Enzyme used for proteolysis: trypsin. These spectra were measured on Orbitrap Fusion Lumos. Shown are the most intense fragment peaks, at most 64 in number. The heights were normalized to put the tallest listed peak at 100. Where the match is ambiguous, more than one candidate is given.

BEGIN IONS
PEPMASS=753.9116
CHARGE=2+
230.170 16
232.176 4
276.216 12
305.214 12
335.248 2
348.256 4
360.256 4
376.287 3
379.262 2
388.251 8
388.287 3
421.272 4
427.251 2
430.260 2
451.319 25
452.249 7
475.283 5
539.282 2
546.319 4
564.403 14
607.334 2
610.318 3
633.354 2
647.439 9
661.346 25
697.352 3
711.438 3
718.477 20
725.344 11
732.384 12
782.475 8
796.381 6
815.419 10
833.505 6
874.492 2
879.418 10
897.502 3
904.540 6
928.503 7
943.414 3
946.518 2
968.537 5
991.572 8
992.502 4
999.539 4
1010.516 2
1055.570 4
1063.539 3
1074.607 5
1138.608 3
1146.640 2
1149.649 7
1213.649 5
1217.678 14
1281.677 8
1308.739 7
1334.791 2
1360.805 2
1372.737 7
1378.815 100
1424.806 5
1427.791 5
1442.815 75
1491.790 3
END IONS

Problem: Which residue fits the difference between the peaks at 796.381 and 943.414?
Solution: Delta = 147.033; match: methionine (M) with oxidation (residue mass 147.035).

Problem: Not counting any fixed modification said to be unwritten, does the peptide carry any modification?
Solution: Yes - a TMTpro tag on the N-terminus, oxidation on M1, oxidation on M6 and a TMTpro tag on K8.

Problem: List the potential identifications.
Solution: [TMTpro]-M[Oxidation]SADAM[Oxidation]LK[TMTpro]
Match probability: 99%

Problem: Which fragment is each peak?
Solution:
cleaved tag	305.214
y_1	451.319
b_1	452.249
b_2-64	475.283
b_2	539.282
b_3-64	546.319
y_2	564.403
b_3	610.318
y_3-64	647.439
b_4-64	661.346
a_4	697.352
y_3	711.438
y_4-64	718.477
b_4	725.344
b_5-64	732.384
y_4	782.475
b_5	796.381
y_5-64	833.505
b_6-64	879.418
y_5	897.502
y_6-64	904.540
b_6	943.414
y_6	968.537
y_7-64	991.572
b_7-64	992.502
y_7	1055.570

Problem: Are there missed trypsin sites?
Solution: Missed sites: 0.

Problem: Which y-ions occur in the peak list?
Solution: y1, y2, y3, y4, y5, y6 and y7.

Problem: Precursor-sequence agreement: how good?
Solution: Theory gives m/z 753.9112; the error is then +0.5 ppm.

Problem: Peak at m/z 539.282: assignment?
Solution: m/z: 539.282 | Ion: b_2 | Description: the first 2 residues (MS), charge 1+